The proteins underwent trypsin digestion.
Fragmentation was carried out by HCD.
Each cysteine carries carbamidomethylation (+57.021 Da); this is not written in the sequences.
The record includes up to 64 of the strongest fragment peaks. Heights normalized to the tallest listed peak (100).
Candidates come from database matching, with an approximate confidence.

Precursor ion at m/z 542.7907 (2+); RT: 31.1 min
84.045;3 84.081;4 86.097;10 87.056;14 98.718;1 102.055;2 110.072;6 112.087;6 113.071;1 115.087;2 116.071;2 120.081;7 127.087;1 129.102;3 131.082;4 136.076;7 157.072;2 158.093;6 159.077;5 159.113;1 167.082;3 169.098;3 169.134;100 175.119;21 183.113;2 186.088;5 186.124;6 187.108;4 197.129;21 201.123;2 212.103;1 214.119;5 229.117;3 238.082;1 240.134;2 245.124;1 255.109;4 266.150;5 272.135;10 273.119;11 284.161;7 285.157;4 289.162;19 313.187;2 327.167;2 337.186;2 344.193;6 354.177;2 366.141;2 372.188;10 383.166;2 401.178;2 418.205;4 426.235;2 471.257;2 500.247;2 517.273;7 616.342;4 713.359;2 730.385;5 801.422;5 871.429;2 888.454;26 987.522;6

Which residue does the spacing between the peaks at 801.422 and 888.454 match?
The spacing of 87.032 matches serine (S), whose residue mass is 87.032.

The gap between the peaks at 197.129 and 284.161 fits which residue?
Peak-to-peak difference 87.032; matches serine (S), residue mass 87.032.

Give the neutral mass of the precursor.
(m/z − 1.00728) × 2 = 1083.567 Da.

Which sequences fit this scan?
PVSANVVENR
Match confidence: firm
Other contenders: -

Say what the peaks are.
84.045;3 [Imm-E-18] 84.081;4 [?] 86.097;10 [?] 87.056;14 [Imm-N] 98.718;1 [?] 102.055;2 [Imm-E] 110.072;6 [?] 112.087;6 [Imm-R-17] 113.071;1 [?] 115.087;2 [?] 116.071;2 [?] 120.081;7 [?] 127.087;1 [?] 129.102;3 [?] 131.082;4 [int SA-28] 136.076;7 [?] 157.072;2 [?] 158.093;6 [y1-17] 159.077;5 [int SA] 159.113;1 [int VS-28] 167.082;3 [?] 169.098;3 [int VS-18] 169.134;100 [a2] 175.119;21 [y1] 183.113;2 [?] 186.088;5 [int AN] 186.124;6 [int NV-28] 187.108;4 [int VS] 197.129;21 [b2] 201.123;2 [int VE-28] 212.103;1 [?] 214.119;5 [int NV] 229.117;3 [int VE] 238.082;1 [?] 240.134;2 [?] 245.124;1 [?] 255.109;4 [int SAN-18] 266.150;5 [b3-18] 272.135;10 [y2-17] 273.119;11 [int SAN] 284.161;7 [b3] 285.157;4 [int ANV] 289.162;19 [y2] 313.187;2 [int NVV] 327.167;2 [?] 337.186;2 [b4-18] 344.193;6 [?] 354.177;2 [?] 366.141;2 [?] 372.188;10 [int VSAN] 383.166;2 [?] 401.178;2 [y3-17] 418.205;4 [y3] 426.235;2 [?] 471.257;2 [?] 500.247;2 [y4-17] 517.273;7 [y4] 616.342;4 [y5] 713.359;2 [y6-17] 730.385;5 [y6] 801.422;5 [y7] 871.429;2 [y8-17] 888.454;26 [y8] 987.522;6 [y9]

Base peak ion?
The signal at m/z 169.134 is annotated a2: the first 2 residues (PV), charge 1+, minus CO.

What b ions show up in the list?
b2 and b3.

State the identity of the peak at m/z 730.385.
The ion at m/z 730.385 is y6, corresponding to the last 6 residues (NVVENR), charge 1+.